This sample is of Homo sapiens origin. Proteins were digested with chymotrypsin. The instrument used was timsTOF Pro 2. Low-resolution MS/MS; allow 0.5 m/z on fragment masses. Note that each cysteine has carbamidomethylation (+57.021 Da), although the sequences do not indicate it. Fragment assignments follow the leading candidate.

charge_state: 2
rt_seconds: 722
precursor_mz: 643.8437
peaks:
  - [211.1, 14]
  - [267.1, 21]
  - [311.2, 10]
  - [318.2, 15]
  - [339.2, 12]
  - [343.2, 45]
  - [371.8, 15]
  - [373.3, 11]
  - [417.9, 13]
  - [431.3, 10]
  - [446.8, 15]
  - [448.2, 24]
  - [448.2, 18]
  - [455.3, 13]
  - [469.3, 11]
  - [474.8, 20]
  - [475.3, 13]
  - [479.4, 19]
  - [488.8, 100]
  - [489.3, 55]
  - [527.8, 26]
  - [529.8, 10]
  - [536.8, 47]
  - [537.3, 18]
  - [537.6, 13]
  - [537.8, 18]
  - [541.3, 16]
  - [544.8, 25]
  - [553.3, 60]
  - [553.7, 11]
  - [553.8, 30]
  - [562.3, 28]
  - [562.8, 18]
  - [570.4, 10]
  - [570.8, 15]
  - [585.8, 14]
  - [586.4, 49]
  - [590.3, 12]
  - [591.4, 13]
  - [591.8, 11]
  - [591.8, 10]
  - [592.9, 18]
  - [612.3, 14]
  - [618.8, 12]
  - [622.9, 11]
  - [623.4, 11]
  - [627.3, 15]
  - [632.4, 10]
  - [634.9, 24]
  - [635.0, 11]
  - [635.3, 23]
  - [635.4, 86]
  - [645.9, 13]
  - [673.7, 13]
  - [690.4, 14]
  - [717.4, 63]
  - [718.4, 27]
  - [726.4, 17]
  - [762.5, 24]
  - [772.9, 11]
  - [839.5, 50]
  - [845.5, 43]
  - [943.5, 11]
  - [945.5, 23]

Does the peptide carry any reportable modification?
None.

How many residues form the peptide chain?
A total of 10 residues.

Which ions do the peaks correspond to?
y2 +EY = 311.2, y3 +H = 448.2, y5 +RI = 717.4, y6 +K = 845.5, y8²⁺ +QV = 536.8, y9²⁺ +V = 586.4, b3 +DVQ = 343.2, b5 +VK = 570.4, b6 +R = 726.4, b7 +I = 839.5, b8²⁺ +H = 488.8, b9²⁺ or b5-NH3 = 553.3, p-H2O²⁺ = 634.9, y5 M+1 = 718.4

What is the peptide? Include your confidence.
1. DVQVKRIHEY [0.99]